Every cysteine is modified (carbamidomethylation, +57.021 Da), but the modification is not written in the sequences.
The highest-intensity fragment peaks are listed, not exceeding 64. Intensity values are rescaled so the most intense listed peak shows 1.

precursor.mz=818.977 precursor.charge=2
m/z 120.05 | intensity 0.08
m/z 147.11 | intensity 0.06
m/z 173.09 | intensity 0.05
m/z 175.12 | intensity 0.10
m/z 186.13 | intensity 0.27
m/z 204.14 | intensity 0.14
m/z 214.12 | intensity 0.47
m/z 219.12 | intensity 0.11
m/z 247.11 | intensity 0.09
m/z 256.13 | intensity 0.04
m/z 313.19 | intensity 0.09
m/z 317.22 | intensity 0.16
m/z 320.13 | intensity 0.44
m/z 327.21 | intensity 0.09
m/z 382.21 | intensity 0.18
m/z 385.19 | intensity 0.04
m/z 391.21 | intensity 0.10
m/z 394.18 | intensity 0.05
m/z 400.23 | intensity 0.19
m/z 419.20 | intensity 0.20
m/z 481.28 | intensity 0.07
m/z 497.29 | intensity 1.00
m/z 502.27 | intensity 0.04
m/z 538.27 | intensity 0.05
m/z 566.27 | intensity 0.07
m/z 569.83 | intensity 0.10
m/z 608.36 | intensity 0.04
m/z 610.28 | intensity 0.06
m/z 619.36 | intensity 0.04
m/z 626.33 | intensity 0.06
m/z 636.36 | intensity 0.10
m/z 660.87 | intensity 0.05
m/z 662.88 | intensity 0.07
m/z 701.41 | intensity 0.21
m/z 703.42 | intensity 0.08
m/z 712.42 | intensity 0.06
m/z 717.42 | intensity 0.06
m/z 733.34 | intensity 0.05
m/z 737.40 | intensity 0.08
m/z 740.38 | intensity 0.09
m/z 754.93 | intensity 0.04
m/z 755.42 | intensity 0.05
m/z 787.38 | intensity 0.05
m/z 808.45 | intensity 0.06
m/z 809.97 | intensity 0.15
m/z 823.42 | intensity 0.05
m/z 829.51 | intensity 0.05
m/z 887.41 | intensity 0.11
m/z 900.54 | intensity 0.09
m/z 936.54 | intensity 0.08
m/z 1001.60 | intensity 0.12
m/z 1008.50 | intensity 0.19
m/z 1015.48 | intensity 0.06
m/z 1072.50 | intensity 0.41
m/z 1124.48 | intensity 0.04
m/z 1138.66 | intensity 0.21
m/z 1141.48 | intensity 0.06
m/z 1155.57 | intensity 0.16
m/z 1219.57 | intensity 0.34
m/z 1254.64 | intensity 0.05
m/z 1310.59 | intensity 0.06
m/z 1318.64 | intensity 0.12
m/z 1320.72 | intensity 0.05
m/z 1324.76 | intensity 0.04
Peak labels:
  147.11 y(1)+
  204.14 y(2)+
  317.22 y(3)+
  701.41 y(7)+
  829.51 y(8)+
  900.54 y(9)+
  1001.60 y(10)+
  1138.66 y(11)+
  569.83 y(11)++
  619.36 y(12)++
  1324.76 y(13)+
  662.88 y(13)++
  712.42 y(14)++
  214.12 b(2)+
  313.19 b(3)+
  636.36 b(6)+
  737.40 b(7)+
  808.45 b(8)+
  936.54 b(9)+
  1320.72 b(13)+
  660.87 b(13)++
  717.42 b(14)++
  703.42 y(14)-H2O++
  382.21 b(4)-H2O+
  481.28 b(5)-H2O+
  186.13 a(2)+
  608.36 a(6)+
  809.97 precursor-H2O++
  385.19 int(PGMV)
Best hit: VNVSVHTAKPGMVIGK [0.99]
Modifications: none
Elemental formula: C72H125N21O20S
Calculated monoisotopic mass: 1635.9130 Da
Share of listed intensity explained: 41%
Backbone bonds with an ion: 11 of 15
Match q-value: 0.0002
Precursor neutral mass: 1635.939 Da
Order not shown by the fragments: V1-N2, P10-V13
Apparently also in the isolation window: TAM[Oxidation]VFGQM[Oxidation]NEPPGAR (2+, m/z 819.39): b(2)+ 173.09, y(1)+ 175.12, b(3)+ 320.13, y(4)+ 400.23, b(4)+ 419.20, y(5)+ 497.29, b(5)+ 566.27, y(6)+ 626.33, y(7)+ 740.38, y(8)+ 887.41, y(9)+ 1015.48, y(10)+ 1072.50, b(10)+ 1141.48, y(11)+ 1219.57, y(12)+ 1318.64

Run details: Peptides were produced with trypsin as the protease. For these measurements the instrument was Q Exactive HF-X and fragmentation was done by HCD.